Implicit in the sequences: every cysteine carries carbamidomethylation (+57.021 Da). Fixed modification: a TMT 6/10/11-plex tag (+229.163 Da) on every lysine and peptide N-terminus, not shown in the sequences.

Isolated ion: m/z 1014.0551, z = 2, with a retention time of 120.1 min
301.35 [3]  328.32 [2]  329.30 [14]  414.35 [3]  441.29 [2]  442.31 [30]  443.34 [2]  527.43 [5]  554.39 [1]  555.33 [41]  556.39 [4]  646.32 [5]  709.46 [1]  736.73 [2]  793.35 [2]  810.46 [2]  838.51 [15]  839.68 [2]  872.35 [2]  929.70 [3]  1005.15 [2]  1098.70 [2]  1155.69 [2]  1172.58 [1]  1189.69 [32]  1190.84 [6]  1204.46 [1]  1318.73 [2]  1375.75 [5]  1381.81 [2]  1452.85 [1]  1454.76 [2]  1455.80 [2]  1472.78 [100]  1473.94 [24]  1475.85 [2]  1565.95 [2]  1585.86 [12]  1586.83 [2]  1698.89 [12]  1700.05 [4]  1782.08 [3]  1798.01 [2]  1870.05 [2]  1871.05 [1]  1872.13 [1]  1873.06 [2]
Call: VIIPGEPYGPEALSEAR, very strong, 99%
PTMs: only the fixed ones
Molecular formula: C89[13C]4H148N21[15N]O28
Theoretical neutral mass: 2026.0938 Da
Mass error: +0.9 ppm
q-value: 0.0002
Source protein: Ribonuclease TUDOR 1 (PAPYR_394, A0ABQ8UVL2)
Position in protein: 548-564
Protein's organism: Paratrimastix pyriformis
Measured neutral mass: 2026.096 Da
Order not fixed by the main ion series: P7-Y8, P10-E11, S14-E15, A16-R17
Fragment matches: 301.35 a1, 329.30 b1, 414.35 a2, 442.31 b2, 443.34 b2 isotope, 527.43 a3, 555.33 b3, 556.39 b3 isotope, 646.32 y6, 838.51 b6, 839.68 b6 isotope, 929.70 y9, 1005.15 p-H2O++, 1098.70 b8, 1155.69 b9, 1172.58 y11-NH3, 1189.69 y11, 1190.84 y11 isotope, 1318.73 y12, 1375.75 y13, 1381.81 b11, 1452.85 b12, 1454.76 y14-H2O, 1455.80 y14-NH3, 1472.78 y14, 1473.94 y14 isotope, 1565.95 b13, 1585.86 y15, 1586.83 y15 isotope, 1698.89 y16, 1700.05 y16 isotope, 1782.08 b15

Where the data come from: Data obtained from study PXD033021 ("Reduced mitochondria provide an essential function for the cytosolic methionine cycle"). Species: Paratrimastix pyriformis. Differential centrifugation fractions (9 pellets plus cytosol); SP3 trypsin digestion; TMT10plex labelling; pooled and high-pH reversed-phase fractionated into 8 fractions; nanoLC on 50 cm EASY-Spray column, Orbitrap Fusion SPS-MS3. Conditions of this sample: material: cells; tmt channels: differential centrifugation subcellular fractions (LOPIT). Digestion was done with trypsin. For these measurements the instrument was Orbitrap Fusion and fragmentation was done by CID. The fragment scans are low resolution (about ±0.5 m/z).